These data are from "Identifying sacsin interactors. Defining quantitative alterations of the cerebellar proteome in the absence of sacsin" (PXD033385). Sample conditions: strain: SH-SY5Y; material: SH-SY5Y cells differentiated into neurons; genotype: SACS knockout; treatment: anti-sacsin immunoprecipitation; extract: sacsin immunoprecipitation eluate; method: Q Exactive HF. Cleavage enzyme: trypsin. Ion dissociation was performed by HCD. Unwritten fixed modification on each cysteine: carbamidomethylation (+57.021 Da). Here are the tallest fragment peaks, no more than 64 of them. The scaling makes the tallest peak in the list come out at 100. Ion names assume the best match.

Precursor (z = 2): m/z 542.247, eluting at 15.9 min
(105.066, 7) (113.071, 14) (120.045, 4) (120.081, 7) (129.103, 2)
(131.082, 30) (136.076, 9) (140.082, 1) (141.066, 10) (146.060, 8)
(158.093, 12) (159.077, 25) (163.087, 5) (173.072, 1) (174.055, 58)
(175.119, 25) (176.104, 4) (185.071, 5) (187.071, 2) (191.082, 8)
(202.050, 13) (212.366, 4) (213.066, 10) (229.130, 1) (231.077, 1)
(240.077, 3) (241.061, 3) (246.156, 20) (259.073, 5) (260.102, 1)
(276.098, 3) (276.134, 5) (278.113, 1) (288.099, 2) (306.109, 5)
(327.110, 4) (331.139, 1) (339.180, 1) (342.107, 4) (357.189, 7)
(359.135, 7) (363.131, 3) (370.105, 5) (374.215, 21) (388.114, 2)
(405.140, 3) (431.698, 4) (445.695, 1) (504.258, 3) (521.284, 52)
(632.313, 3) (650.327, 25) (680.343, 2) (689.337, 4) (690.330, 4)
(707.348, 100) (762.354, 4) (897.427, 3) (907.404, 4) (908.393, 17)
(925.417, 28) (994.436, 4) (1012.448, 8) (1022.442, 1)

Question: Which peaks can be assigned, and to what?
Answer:
y1 +R 175.119
y2 +A 246.156
y3 +Q 374.215
y4 +F 521.284
y5 +E 650.327
y6 +G 707.348
y7 +W(diox) 925.417
y8 +S 1012.448
b2 +AS 159.077
y1-NH3 158.093
y2-NH3 229.130
y3-NH3 357.189
y4-NH3 504.258
y5-H2O 632.313
y6-H2O 689.337
y7-H2O 907.404
y7-NH3 908.393
y8-H2O 994.436
b2-H2O 141.066
b3-H2O 359.135
a2 131.082
internal GE 187.071
internal W(diox)G 276.098
internal FQ 276.134
internal SW(diox)-CO 278.113
internal SW(diox)-H2O 288.099
internal SW(diox) 306.109
internal SW(diox)G 363.131
internal W(diox)GE 405.140
Imm-F 120.081

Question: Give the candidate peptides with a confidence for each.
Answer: ASW(diox)GEFQAR
Probability correct: 0.90

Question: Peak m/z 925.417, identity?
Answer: The annotation at m/z 925.417 is y7, which stands for the last 7 residues (WGEFQAR), charge 1+.